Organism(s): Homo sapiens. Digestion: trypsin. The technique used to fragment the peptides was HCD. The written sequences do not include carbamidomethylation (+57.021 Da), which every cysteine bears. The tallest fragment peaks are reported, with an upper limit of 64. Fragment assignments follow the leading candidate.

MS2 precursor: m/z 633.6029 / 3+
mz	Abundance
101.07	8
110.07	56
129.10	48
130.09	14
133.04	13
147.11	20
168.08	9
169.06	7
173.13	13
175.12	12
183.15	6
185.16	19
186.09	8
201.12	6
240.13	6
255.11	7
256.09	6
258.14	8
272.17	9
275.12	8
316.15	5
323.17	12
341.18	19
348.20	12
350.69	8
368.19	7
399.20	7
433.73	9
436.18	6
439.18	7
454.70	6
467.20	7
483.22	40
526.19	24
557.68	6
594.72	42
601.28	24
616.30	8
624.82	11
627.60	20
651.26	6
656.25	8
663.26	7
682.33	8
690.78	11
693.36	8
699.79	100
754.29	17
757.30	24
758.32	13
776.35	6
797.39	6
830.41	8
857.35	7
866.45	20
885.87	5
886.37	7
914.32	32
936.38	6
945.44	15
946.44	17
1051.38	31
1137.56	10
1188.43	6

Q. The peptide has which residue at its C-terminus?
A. Lysine [K].

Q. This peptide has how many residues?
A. A total of 16 residues.

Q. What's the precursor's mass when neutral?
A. First m/z − 1.00728, then × 3: 1897.787 Da.

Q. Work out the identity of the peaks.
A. a1 at 101.07, imm(H) at 110.07, y1-18 at 129.10, y1-17 at 130.09, imm(C(cam)) at 133.04, y1 at 147.11, b2-18 at 168.08, b2-17 at 169.06, int(SL-28) at 173.13, b2 at 186.09, int(SL) at 201.12, b3-18 at 255.11, b3-17 at 256.09, y2-18 at 258.14, int(HH) at 275.12, int(SLD) at 316.15, int(PLH) at 348.20, b4-18 at 368.19, y3 at 436.18, b5-18 at 483.22, y8^2+ at 526.19, y9^2+ at 594.72, parent-18^3+ at 627.60, y10^2+ at 651.26, y11-18^2+ at 690.78, b7-18 at 693.36, y11^2+ at 699.79, y6 at 754.29, y12^2+ at 757.30, b8-18 at 830.41, y14^2+ at 857.35, y15^2+ at 885.87, y15^2+ 13C at 886.37, y7 at 914.32, y8 at 1051.38, y9 at 1188.43

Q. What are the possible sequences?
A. QGSLDPLHHCGTCCEK
Confidence: almost certain
Also possible: none in contention

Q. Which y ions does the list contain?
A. y1, y3, y6, y7, y8, y9, y10, y11, y12, y14 and y15.

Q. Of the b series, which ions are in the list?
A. b2.